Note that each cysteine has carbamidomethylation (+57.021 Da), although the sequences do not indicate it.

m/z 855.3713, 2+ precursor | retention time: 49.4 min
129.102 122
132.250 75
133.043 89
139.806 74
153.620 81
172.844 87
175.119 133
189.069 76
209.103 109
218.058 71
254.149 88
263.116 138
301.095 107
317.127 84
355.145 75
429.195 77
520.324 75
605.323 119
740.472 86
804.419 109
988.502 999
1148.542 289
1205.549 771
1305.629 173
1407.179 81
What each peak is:
m/z 175.119: y1
m/z 605.323: y5
m/z 804.419: y7
m/z 988.502: y9
m/z 1148.542: y10
m/z 1205.549: y11
m/z 189.069: b2
m/z 218.058: GC internal
m/z 317.127: GCV internal
m/z 133.043: C(cam) immonium
Match: GMGCVGCPSAQSETLR [90%]
Molecular formula: C66H112N22O25S3 | Theoretical neutral mass: 1708.7331 Da | Error: -3.0 ppm | Explained intensity: 65% | Bonds covered: 7 of 15 | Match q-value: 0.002 | Measured neutral mass: 1708.728 Da | Peptide ends: one end was not made by the enzyme | Order taken from the database: G1-M2, G3-V5, P8-S9, A10-Q11, S12-L15

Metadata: Recorded for this sample: organism: Clostridium kluyveri-dominated enrichment culture; material: cell pellet; medium: mineral medium. Digestion: trypsin. Instrument: Q Exactive, HCD.